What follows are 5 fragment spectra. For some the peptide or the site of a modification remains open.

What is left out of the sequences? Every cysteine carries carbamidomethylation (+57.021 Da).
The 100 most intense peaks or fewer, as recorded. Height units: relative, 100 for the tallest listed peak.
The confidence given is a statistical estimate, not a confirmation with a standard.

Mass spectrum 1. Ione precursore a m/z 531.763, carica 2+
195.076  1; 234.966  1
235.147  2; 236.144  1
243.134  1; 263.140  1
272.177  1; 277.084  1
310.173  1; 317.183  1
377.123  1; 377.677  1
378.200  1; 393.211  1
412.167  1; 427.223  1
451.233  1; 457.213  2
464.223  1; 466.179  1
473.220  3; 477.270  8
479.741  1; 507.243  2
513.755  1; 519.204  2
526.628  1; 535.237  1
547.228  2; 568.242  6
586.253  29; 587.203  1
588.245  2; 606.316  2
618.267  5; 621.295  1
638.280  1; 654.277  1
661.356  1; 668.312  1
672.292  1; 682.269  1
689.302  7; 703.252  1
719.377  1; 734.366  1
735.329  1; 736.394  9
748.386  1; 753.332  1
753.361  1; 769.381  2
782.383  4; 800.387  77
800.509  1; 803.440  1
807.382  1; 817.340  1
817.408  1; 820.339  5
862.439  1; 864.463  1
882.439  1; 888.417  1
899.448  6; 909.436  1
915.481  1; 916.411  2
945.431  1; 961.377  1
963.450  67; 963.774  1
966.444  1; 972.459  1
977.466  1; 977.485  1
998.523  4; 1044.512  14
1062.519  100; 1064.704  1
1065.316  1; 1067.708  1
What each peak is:
  235.147 a2
  263.140 b2
  277.084 internal EM[Oxidation]
  310.173 y2
  378.200 internal YK[hydroxyisobutyryl]
  393.211 y3-CH4SO
  457.213 y3
  473.220 y6-H2O++
  477.270 b3
  507.243 internal YK[hydroxyisobutyryl]E
  568.242 y4-H2O
  586.253 y4
  606.316 b4
  654.277 internal YK[hydroxyisobutyryl]EM[Oxidation]
  735.329 b5-H2O
  782.383 y5-H2O
  800.387 y5
  888.417 a6
  899.448 y6-CH4SO
  916.411 b6
  945.431 y6-H2O
  963.450 y6
  1062.519 precursor
Possible identities:
  VYK[hydroxyisobutyryl]EM[Oxidation]YK | 90%
Calculated monoisotopic mass: 1061.5103 Da
Intensity explained: 78%
Residues whose order the peaks leave open: none

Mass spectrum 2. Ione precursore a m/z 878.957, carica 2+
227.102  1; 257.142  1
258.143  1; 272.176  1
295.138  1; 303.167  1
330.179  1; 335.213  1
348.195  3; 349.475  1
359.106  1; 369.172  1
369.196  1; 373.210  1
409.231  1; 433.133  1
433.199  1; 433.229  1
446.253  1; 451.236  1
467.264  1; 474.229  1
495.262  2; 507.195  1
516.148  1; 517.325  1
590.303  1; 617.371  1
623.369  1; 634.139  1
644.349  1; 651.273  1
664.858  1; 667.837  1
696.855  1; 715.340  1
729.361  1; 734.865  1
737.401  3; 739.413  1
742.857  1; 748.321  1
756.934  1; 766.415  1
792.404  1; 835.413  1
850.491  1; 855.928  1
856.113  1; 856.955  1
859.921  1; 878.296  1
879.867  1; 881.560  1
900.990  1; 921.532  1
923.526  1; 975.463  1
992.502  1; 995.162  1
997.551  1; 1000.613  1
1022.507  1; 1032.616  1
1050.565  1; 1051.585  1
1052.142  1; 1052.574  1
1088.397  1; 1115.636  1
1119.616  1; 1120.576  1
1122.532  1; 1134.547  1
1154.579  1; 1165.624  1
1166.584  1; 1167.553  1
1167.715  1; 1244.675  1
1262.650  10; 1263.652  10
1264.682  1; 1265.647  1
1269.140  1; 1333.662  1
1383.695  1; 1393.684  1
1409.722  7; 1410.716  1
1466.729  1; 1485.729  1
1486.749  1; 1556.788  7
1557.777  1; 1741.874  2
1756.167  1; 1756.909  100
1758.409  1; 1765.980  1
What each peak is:
  272.176 y2
  330.179 b3-H2O
  348.195 b3
  409.231 y3
  467.264 a4
  495.262 b4
  623.369 y4
  696.855 y11-NH3++
  734.865 b12-NH3++
  737.401 y5
  850.491 y6
  921.532 y7
  1050.565 y8
  1134.547 b10
  1262.650 y10
  1263.652 y10 iso1
  1409.722 y11
  1410.716 y11 iso1
  1485.729 b12
  1556.788 y12
  1756.909 precursor
Possible identities:
  SLFFPDEAINK[hydroxyisobutyryl]HPR | 35%
  another sequence or form | 65%

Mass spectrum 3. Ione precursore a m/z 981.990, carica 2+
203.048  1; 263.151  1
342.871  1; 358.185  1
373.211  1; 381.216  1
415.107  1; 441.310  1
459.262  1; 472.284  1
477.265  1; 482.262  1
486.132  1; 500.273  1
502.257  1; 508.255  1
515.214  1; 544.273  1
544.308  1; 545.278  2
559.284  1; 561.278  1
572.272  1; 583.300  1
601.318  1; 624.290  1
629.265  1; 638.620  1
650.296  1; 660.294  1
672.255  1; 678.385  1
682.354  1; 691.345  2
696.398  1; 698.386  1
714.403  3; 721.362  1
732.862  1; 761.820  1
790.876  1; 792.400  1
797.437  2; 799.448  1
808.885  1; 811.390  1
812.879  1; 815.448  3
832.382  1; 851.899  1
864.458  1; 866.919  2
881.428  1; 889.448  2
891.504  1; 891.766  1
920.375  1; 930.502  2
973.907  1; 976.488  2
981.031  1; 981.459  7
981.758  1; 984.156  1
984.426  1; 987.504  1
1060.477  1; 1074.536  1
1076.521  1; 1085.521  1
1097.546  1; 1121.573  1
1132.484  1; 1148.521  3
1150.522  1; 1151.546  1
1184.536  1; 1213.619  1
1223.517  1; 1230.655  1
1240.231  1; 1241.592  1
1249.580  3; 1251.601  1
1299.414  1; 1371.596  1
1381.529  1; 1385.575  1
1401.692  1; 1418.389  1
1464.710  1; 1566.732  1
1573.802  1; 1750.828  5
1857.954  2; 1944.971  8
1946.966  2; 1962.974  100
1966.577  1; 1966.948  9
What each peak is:
  381.216 y3
  482.262 b5-H2O
  500.273 b5
  508.255 y9-H2O++
  544.273 y4
  691.345 y5
  696.398 b6-H2O
  714.403 b6
  792.400 y6
  797.437 b7-H2O
  811.390 y14++
  815.448 b7
  866.919 y15-H2O++
  889.448 y7
  976.488 y8
  987.504 b9
  1074.536 b10
  1148.521 y10
  1249.580 y11
  1401.692 b13-H2O
  1750.828 y15
  1962.974 precursor
Possible identities:
  VIEGTK[hydroxyisobutyryl]TDGSPTFYSFK | 40%
  another sequence or form | 60%

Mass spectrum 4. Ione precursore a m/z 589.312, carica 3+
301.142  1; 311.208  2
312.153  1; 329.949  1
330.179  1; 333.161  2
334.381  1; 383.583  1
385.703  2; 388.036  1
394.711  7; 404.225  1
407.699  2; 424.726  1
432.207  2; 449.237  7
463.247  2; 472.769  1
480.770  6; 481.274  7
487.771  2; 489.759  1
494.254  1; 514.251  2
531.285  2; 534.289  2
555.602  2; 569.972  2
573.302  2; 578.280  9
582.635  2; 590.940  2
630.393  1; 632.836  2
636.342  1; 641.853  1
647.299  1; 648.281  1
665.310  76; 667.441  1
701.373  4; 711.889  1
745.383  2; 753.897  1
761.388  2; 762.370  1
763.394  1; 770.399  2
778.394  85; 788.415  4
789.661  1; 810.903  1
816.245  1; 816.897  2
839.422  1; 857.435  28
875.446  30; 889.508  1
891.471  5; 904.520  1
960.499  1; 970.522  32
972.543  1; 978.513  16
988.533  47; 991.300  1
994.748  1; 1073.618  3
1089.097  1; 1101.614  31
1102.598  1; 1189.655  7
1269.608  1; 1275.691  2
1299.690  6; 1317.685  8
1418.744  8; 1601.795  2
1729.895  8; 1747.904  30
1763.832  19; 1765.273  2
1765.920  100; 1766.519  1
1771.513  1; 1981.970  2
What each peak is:
  330.179 y3-H2O
  333.161 y6++
  385.703 b6-H2O++
  394.711 b6++
  432.207 y4-NH3
  449.237 y4
  489.759 y9++
  578.280 y5
  647.299 y6-H2O
  648.281 y6-NH3
  665.310 y6
  770.399 b6-H2O
  778.394 y7
  788.415 b6
  810.903 y14-NH3++
  857.435 b7-H2O
  875.446 b7
  891.471 y8
  960.499 y9-H2O
  970.522 b8-H2O
  978.513 y9
  988.533 b8
  1073.618 a9
  1101.614 b9
  1275.691 y11-H2O
  1299.690 b11-H2O
  1317.685 b11
  1418.744 b12
  1601.795 b14-H2O
  1765.920 precursor
Possible identities:
  KDTQTK[hydroxyisobutyryl]SIISETSNK | 90%
Calculated monoisotopic mass: 1764.9105 Da
Intensity explained: 78%
Residues whose order the peaks leave open: K1-K6, S13-K15

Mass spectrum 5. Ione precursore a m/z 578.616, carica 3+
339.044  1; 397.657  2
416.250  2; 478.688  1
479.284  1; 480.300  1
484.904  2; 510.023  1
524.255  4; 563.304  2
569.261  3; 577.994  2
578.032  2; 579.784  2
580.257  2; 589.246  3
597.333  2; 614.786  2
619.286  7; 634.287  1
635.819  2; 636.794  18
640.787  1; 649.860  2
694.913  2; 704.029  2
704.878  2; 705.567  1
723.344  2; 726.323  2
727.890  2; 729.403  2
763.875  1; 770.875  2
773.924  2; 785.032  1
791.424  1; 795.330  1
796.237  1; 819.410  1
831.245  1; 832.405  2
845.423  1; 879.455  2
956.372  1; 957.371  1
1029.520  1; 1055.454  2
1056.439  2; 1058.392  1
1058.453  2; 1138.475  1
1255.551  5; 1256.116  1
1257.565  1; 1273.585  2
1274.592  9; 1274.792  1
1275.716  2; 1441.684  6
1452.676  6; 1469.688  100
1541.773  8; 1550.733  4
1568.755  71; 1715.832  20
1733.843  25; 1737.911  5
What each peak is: none
Possible identities: none found

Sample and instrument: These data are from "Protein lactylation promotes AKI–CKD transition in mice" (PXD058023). Origin (species): Mus musculus. Digest: trypsin. These spectra were measured on timsTOF Pro. These are deconvoluted peaks, so an ion of higher charge, the precursor included, can appear at its 1+ m/z.